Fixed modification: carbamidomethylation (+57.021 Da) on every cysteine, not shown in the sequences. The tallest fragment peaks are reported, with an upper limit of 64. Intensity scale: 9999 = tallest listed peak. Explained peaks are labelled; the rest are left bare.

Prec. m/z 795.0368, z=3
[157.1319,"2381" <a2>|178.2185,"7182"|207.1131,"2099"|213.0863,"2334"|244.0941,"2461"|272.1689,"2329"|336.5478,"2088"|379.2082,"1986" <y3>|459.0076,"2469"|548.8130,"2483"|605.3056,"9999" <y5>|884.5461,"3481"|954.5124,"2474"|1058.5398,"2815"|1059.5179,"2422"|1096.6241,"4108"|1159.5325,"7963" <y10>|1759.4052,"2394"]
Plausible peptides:
1. AIGFGNDTWVYPDINDPEFGR (60%)
2. other (40%)

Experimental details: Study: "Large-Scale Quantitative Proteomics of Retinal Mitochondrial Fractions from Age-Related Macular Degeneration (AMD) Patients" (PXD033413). organism=Homo sapiens. The digest was prepared with trypsin. Recorded on Orbitrap Fusion Lumos.